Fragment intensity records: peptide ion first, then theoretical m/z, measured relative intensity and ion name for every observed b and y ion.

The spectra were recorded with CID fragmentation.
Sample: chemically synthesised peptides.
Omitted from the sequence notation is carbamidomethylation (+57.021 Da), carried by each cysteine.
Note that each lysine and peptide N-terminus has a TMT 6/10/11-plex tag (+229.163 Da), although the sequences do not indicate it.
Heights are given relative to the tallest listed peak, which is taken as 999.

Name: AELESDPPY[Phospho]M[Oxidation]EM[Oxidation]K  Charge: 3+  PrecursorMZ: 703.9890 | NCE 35
301.207 10 b1
376.276 80 y1
400.198 20 y4^2
523.311 30 y2
543.334 10 b3
570.239 50 y6^2
618.766 999 y7^2
652.354 50 y3
672.377 220 b4
676.279 70 y8^2
719.795 10 y9^2
759.409 30 b5
799.389 30 y4
874.436 440 b6
971.488 20 b7
1139.472 10 y6

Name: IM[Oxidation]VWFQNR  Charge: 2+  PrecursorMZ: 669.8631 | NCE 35
289.162 62 y2
343.254 999 b1
417.220 125 y3
490.290 437 b2
564.289 250 y4
589.358 437 b3
750.368 687 y5
775.437 562 b4
849.437 500 y6
922.506 375 b5
996.472 624 y7
1050.564 312 b6
1164.607 250 b7

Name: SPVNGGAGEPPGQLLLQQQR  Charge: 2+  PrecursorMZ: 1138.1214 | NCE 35
431.236 20 y3
513.323 30 b3
559.295 60 y4
627.366 60 b4
639.370 40 y11^2
672.379 80 y5
684.388 30 b5
741.409 50 b6
785.463 60 y6
812.446 80 b7
869.468 60 b8
898.547 40 y7
980.024 100 y19^2
998.510 849 b9
1026.605 10 y8
1083.627 60 y9
1095.563 70 b10
1180.680 60 y10
1277.732 999 y11
1377.696 20 b13
1406.775 30 y12
1463.797 90 y13
1490.780 30 b14
1534.834 20 y14
1591.855 30 y15
1603.864 40 b15
1648.877 70 y16
1716.948 40 b16
1762.919 30 y17
1845.007 20 b17
1959.041 40 y19

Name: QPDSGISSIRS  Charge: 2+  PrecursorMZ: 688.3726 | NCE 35
331.695 40 y6^2
358.229 559 b1
375.235 20 y3
455.282 20 b2
462.267 20 y4
549.299 50 y5
570.308 839 b3
635.851 420 b10^2
657.341 70 b4
662.383 10 y6
714.362 90 b5
719.405 60 y7
806.437 999 y8
827.446 90 b6
914.478 60 b7
921.464 20 y9
1001.510 70 b8
1018.516 829 y10
1114.594 40 b9

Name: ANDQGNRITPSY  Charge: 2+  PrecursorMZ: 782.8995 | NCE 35
269.113 20 y2
301.207 60 b1
366.166 100 y3
415.250 80 b2
467.214 40 y4
493.254 160 b7^2
530.277 999 b3
549.796 20 b8^2
600.320 130 b9^2
648.847 20 b10^2
658.336 80 b4
692.363 100 b11^2
715.357 40 b5
736.399 30 y6
829.400 60 b6
850.442 10 y7
907.463 60 y8
985.501 30 b7
1035.522 699 y9
1098.585 30 b8
1150.549 40 y10
1199.633 100 b9
1264.592 80 y11